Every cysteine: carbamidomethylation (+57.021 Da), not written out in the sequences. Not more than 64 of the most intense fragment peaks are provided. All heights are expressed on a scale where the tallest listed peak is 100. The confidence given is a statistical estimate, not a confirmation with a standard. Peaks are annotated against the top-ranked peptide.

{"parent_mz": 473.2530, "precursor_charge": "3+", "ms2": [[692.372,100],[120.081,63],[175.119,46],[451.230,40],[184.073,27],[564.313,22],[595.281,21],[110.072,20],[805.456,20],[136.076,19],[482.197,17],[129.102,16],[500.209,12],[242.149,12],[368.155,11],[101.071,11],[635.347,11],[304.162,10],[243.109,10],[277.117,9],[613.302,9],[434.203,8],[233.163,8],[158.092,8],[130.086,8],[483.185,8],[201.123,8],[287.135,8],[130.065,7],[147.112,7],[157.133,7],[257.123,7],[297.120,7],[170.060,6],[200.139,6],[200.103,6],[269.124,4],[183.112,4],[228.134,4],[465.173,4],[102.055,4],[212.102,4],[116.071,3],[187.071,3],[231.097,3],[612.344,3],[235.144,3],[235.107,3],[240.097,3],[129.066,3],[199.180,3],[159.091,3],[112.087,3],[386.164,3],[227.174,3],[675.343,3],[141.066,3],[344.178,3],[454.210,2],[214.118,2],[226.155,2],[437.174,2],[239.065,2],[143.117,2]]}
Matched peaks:
ion	m/z
y(1)	175.119
y(2)	304.162
y(3)	451.230
y(4)	564.313
y(5)	635.347
y(6)	692.372
y(7)	805.456
b(2)	187.071
b(4)	386.164
b(5)	500.209
y(1)-NH3	158.092
y(2)-NH3	287.135
y(3)-NH3	434.203
y(6)-NH3	675.343
b(3)-H2O	240.097
b(4)-H2O	368.155
b(5)-H2O	482.197
b(5)-NH3	483.185
b(6)-H2O	595.281
a(1)	102.055
int. GA	129.066
int. LL-CO	199.180
int. AQ	200.103
int. NL-CO	200.139
int. LL	227.174
int. NL	228.134
int. LGA	242.149
int. QN	243.109
int. GAQ	257.123
int. FE	277.117
Q immonium	101.071
R-NH3 immonium	112.087
F immonium	120.081
ID: EGAQNLLGALFER (secure)
Mods: none
Formula: C62H100N18O20
Calculated mass: 1416.7361 Da
Precursor error: +0.7 ppm
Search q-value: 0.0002

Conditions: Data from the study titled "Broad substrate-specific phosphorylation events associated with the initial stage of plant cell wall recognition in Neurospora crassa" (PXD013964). The sample material stems from Neurospora crassa. The sample: strain: FGSC 2489; genotype: wild type; medium: Vogel's salts, pre-grown on 2% sucrose; treatment: glucomannodextrins; dose: 2 mM; time: 2 minute. The digesting enzyme was trypsin. Instrument = Q Exactive.